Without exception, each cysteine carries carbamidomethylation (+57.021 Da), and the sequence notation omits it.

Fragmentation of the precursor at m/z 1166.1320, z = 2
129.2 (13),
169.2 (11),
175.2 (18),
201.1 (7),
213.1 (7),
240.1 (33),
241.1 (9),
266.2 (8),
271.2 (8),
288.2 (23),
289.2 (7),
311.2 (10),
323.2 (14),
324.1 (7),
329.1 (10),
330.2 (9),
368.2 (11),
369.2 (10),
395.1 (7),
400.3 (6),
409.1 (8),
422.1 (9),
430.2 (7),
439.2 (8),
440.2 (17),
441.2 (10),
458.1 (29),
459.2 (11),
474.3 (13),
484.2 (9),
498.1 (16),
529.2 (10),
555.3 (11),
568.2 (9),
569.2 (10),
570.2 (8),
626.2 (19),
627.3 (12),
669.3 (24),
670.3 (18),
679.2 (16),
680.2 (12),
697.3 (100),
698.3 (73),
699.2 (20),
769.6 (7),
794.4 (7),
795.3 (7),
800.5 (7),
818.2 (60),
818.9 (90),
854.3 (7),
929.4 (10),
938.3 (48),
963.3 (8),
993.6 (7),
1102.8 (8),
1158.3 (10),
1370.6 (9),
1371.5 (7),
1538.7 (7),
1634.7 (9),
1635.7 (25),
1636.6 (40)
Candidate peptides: {"KAEEPAAPPAPSKEEVLLGEIR": 0.90}
Elemental formula: C103H171N27O34; Calculated monoisotopic mass: 2330.2482 Da; Mass error: +0.5 ppm; Intensity explained: 38%; Bonds covered: 9 of 21; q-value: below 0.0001; Order not fixed by the main ion series: K1-E3, P9-L18, G19-E20
Annotation: 175.2 (y1); 271.2 (y2-NH3); 288.2 (y2); 311.2 (b3-H2O); 329.1 (b3); 400.3 (y3-NH3); 430.2 (a4); 440.2 (b4-H2O); 458.1 (b4); 459.2 (b4 M+1); 474.3 (y4); 555.3 (b5); 569.2 (y5-H2O); 626.2 (b6); 669.3 (a7); 679.2 (b7-H2O); 697.3 (b7); 769.6 (y14^2); 794.4 (b8); 818.2 (y15^2); 1634.7 (y15)

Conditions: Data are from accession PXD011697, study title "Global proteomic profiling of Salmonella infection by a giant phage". organism=Salmonella phage SPN3US. Experimental condition: material: cells; medium: M9CA medium with glucose. Digest: trypsin. MS/MS acquired on Orbitrap Fusion Lumos. Low-resolution MS/MS; allow 0.5 m/z on fragment masses.